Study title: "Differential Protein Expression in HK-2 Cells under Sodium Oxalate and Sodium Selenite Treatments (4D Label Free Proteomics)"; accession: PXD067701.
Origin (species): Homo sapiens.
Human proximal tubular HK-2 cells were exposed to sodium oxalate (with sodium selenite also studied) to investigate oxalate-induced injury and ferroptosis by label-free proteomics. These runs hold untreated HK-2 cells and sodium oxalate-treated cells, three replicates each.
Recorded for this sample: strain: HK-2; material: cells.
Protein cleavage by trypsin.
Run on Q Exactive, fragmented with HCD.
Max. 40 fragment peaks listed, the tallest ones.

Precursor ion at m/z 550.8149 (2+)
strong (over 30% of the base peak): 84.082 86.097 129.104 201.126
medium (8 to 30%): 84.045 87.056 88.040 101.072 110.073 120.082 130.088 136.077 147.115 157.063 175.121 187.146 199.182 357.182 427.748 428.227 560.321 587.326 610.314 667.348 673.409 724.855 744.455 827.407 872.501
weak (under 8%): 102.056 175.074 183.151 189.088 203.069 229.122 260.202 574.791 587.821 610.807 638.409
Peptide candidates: {"DIQALGTQVR": 0.99}
Mods: none | Elemental formula: C46H81N15O16 | Intensity explained: 45% | Organism: Homo sapiens | Measured neutral mass: 1099.615 Da
Explained peaks: 84.045 (Q-NH3 immonium), 86.097 (L/I immonium), 88.040 (a1+), 101.072 (Q immonium), 175.121 (y1+), 201.126 (a2+), 229.122 (b2+), 357.182 (b3+), 427.748 (y8-H2O++), 428.227 (b4+), 560.321 (y5+), 673.409 (y6+), 744.455 (y7+), 872.501 (y8+)